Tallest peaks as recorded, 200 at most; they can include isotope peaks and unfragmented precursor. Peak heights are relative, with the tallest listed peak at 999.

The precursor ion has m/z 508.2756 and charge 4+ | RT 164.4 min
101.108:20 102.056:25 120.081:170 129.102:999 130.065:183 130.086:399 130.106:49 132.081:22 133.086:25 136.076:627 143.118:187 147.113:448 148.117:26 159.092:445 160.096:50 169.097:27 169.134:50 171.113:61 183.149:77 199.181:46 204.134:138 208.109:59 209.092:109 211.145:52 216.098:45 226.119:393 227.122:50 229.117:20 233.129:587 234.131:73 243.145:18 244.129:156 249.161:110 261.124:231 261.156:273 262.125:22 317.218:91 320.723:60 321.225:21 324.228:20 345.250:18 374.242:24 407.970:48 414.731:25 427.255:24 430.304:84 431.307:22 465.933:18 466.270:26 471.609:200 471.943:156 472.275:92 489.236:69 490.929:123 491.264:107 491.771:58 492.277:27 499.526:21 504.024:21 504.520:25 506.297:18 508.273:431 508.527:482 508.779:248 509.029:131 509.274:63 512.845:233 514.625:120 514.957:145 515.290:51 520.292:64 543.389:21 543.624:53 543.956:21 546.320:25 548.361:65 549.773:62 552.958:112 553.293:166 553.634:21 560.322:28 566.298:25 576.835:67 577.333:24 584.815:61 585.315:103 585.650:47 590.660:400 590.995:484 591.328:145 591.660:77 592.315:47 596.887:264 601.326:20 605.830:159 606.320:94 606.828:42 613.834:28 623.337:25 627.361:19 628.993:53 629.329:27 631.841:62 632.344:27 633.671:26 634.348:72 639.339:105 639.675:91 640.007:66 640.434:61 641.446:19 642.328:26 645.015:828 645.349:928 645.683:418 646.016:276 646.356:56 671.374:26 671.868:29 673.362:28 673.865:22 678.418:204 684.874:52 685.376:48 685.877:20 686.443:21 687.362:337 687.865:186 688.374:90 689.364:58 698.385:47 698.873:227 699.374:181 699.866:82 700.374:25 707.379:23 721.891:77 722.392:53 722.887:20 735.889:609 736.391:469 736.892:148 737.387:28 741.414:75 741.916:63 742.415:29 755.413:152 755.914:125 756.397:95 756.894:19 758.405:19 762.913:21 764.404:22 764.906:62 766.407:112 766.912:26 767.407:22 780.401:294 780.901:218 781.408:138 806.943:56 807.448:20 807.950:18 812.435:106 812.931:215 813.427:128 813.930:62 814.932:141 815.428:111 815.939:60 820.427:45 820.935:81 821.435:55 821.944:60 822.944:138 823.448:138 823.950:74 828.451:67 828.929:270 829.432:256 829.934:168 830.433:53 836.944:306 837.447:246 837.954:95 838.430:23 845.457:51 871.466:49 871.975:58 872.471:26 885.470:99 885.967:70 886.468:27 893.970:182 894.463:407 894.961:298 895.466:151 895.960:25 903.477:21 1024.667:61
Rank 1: PYIDEARRNLIEWLNK [0.99]
Molecular formula: C92H144N26O26
Monoisotopic mass: 2029.0745 Da
Mass error: -0.6 ppm
Explained intensity: 51%
Cleavages seen: 9 of 15
Taxon: Homo sapiens
Observed mass: 2029.073 Da
Identified fragments:
147.11	y1+
261.16	y2+
374.24	y3+
560.32	y4+
689.36	y5+
471.61	y11+++
514.63	y12+++
645.02	y15+++
261.12	b2+
489.24	b4+
671.37	b11++
735.89	b12++
490.93	b12+++
828.93	b13++
552.96	b13+++
885.47	b14++
129.10	y1-H2O+
130.09	y1-NH3+
243.15	y2-H2O+
244.13	y2-NH3+
762.91	y12-NH3++
549.77	b9-NH3++
605.83	b10-H2O++
606.32	b10-NH3++
820.43	b13-NH3++
233.13	a2+
504.02	p-NH3++++
508.27	p++++
229.12	int(ID)
427.26	int(RRN)
101.11	imm K
102.06	imm E
136.08	imm Y
159.09	imm W
130.11	y1-H2O+ isotope
148.12	y1+ isotope
160.10	imm W isotope
234.13	a2+ isotope
262.13	b2+ isotope
471.94	y11+++ isotope
472.28	y11+++ 2nd isotope
491.26	b12+++ isotope
508.53	p++++ isotope
508.78	p++++ 2nd isotope
509.03	p++++ 3rd isotope
514.96	y12+++ isotope
515.29	y12+++ 2nd isotope
553.29	b13+++ isotope
645.35	y15+++ isotope
645.68	y15+++ 2nd isotope
646.02	y15+++ 3rd isotope
736.39	b12++ isotope
736.89	b12++ 2nd isotope
820.94	b13-NH3++ isotope
821.44	b13-NH3++ 2nd isotope
821.94	b13-NH3++ 3rd isotope
829.43	b13++ isotope
829.93	b13++ 2nd isotope
830.43	b13++ 3rd isotope
885.97	b14++ isotope
886.47	b14++ 2nd isotope

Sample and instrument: The sample originates from Homo sapiens. The sample: method: Q Exactive, LC-MS/MS. The protease used was trypsin. The spectra were recorded with HCD fragmentation.